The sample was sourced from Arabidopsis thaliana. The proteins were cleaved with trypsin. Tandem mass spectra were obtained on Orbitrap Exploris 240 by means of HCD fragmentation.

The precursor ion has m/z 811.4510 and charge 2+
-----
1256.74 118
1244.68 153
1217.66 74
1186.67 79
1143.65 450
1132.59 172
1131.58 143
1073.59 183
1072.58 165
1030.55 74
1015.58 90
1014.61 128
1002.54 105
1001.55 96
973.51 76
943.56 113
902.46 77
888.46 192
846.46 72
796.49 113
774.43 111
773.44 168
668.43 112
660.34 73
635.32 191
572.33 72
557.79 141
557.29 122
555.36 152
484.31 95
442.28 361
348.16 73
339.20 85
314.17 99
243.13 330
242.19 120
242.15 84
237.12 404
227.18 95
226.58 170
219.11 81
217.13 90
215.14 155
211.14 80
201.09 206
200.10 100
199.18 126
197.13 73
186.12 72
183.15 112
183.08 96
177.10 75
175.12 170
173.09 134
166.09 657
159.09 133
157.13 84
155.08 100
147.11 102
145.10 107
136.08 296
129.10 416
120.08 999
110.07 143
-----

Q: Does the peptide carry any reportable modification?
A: No.

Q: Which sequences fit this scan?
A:
  LKLELAQFAELEAF: firm

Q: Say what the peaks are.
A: 120.08 [immonium F]; 166.09 [y1]; 219.11 [y2-18]; 237.12 [y2]; 242.19 [b2]; 314.17 [internal-ELA]; 348.16 [y3-18]; 484.31 [b4]; 572.33 [b10^2]; 668.43 [b6]; 796.49 [b7]; 943.56 [b8]; 1014.61 [b9]; 1143.65 [b10]; 1256.74 [b11]